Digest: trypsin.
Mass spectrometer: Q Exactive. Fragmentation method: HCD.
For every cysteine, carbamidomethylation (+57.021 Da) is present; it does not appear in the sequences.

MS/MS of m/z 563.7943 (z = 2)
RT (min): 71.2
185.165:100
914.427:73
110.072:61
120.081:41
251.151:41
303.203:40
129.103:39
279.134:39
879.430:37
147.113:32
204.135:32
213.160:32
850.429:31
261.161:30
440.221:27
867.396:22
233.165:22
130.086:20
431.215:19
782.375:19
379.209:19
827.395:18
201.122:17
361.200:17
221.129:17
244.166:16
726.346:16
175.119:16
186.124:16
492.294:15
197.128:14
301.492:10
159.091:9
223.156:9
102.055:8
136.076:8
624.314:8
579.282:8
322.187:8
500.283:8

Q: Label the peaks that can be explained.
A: 120.08 = immonium F | 129.10 = y1-H2O | 130.09 = y1-NH3 | 147.11 = y1 | 185.17 = a2 | 213.16 = b2 | 244.17 = y2 | 579.28 = y5 | 726.35 = y6 | 782.38 = b7 | 827.40 = y7 | 850.43 = y8-CH4SO | 914.43 = y8

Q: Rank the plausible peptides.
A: VLSTFSM(+15.99)TPK
ID confidence: near certain
Competing matches: n/a

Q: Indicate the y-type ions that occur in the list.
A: y1, y2, y5, y6, y7 and y8.

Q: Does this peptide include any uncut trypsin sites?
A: Zero missed sites.

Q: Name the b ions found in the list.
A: b2 and b7.

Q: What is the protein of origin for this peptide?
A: Rac GTPase-activating protein 1 (RACGAP1, A0A8V0ZZZ3, Gallus gallus), residues 648 to 657.